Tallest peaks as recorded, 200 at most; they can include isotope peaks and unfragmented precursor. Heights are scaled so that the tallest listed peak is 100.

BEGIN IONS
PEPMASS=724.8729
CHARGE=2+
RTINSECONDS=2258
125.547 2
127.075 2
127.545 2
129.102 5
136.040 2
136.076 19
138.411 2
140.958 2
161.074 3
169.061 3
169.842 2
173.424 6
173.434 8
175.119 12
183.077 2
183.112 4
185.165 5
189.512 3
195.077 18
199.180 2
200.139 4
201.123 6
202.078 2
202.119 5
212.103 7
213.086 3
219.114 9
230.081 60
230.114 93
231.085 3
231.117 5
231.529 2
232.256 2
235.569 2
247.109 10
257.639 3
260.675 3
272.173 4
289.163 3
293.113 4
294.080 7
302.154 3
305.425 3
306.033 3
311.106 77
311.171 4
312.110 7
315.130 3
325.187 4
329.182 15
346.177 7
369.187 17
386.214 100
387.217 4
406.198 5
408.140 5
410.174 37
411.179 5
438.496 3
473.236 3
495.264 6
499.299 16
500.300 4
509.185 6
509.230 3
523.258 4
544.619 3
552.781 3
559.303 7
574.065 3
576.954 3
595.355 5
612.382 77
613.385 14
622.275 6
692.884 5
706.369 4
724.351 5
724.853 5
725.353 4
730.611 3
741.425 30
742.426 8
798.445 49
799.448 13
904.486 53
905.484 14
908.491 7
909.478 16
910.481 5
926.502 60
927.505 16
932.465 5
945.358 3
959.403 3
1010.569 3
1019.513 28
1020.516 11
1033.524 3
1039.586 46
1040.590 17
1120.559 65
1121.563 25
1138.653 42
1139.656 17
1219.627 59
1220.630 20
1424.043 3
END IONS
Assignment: TQVTDYELIPGGR 0.99
Calculated monoisotopic mass: 1447.7307 Da | Matched intensity: 52% | Precursor neutral mass: 1447.731 Da
Interpreted peaks: 136.076 -> imm Y, 175.119 -> y1, 183.112 -> VT-H2O internal, 201.123 -> VT internal, 202.119 -> a2, 212.103 -> b2-H2O, 213.086 -> b2-NH3, 230.114 -> b2, 231.117 -> b2 M+1, 289.163 -> y3, 293.113 -> YE internal, 311.171 -> b3-H2O, 325.187 -> IPGG internal, 329.182 -> b3, 369.187 -> y4-NH3, 386.214 -> y4, 387.217 -> y4 M+1, 406.198 -> YEL internal, 408.140 -> DYE internal, 499.299 -> y5, 500.300 -> y5 M+1, 509.185 -> TDYE internal, 595.355 -> y6-NH3, 612.382 -> y6, 613.385 -> y6 M+1, 741.425 -> y7, 742.426 -> y7 M+1, 904.486 -> y8, 905.484 -> y8 M+1, 1019.513 -> y9, 1020.516 -> y9 M+1, 1120.559 -> y10, 1121.563 -> y10 M+1, 1219.627 -> y11, 1220.630 -> y11 M+1

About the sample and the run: The digesting enzyme was trypsin. Mass spectrometer Orbitrap Fusion, fragmentation HCD.